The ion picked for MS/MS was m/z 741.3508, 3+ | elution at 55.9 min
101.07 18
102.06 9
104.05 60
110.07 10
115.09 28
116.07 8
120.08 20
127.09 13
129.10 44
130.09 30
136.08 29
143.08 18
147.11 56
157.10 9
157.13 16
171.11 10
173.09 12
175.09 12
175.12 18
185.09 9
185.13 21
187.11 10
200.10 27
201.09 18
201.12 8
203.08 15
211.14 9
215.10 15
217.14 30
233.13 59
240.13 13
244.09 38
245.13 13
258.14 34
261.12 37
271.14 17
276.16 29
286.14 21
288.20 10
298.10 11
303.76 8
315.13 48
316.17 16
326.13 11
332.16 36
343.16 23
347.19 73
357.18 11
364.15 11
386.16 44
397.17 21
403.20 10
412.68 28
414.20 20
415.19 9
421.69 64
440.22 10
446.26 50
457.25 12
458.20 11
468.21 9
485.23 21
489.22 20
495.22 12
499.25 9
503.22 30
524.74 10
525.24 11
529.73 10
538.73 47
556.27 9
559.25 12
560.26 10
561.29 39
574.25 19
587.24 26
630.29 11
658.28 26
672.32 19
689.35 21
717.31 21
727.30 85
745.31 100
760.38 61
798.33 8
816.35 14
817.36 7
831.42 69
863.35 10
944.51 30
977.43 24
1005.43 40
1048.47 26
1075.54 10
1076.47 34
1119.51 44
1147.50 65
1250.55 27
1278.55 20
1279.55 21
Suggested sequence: ADRDEASPYAAMLAAQDVAEK [0.99]
Backbone bonds with an ion: 17 of 20
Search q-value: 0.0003
Protein: Small ribosomal subunit protein uS11A (RpS14a, C0HKA0)
Protein positions: 64-84
Taxon: Drosophila melanogaster
Precursor neutral mass: 2221.031 Da
What each peak is: imm Q (101.07) | imm E (102.06) | imm M (104.05) | AA-CO internal (115.09) | y(1)-H2O+ (129.10) | y(1)-NH3+ (130.09) | imm Y (136.08) | AA internal (143.08) | y(1)+ (147.11) | SP-CO internal (157.10) | LA-CO internal (157.13) | VA internal (171.11) | EA-CO internal (173.09) | AM-CO internal (175.09) | SP internal (185.09) | LA internal (185.13) | DV-CO internal (187.11) | AQ internal (200.10) | EA internal (201.09) | AM internal (203.08) | DV internal (215.10) | ML-CO internal (217.14) | PY-CO internal (233.13) | QD internal (244.09) | ML internal (245.13) | y(2)-H2O+ (258.14) | PY internal (261.12) | AAQ internal (271.14) | y(2)+ (276.16) | DVA internal (286.14) | AQD internal (315.13) | AML internal (316.17) | PYA internal (332.16) | QDV internal (343.16) | y(3)+ (347.19) | b(7)-H2O++ (364.15) | PYAA internal (403.20) | b(8)-H2O++ (412.68) | AQDV internal (414.20) | b(8)++ (421.69) | y(4)+ (446.26) | b(4)+ (458.20) | b(9)++ (503.22) | b(10)-H2O++ (529.73) | b(10)++ (538.73) | a(5)+ (559.25) | y(5)+ (561.29) | b(11)++ (574.25) | b(5)+ (587.24) | a(6)+ (630.29) | b(6)+ (658.28) | y(6)-NH3+ (672.32) | y(6)+ (689.35) | a(7)+ (717.31) | b(7)-H2O+ (727.30) | b(7)+ (745.31) | y(7)+ (760.38) | y(8)+ (831.42) | y(9)+ (944.51) | a(9)+ (977.43) | b(9)+ (1005.43) | a(10)+ (1048.47) | y(10)+ (1075.54) | b(10)+ (1076.47) | a(11)+ (1119.51) | b(11)+ (1147.50) | a(12)+ (1250.55) | b(12)+ (1278.55) | b(12)+ iso1 (1279.55)

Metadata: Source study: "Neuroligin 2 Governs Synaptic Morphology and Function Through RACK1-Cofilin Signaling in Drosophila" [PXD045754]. The sample was prepared from Drosophila melanogaster. The digesting enzyme was trypsin. Instrument = Q Exactive; fragmentation = HCD.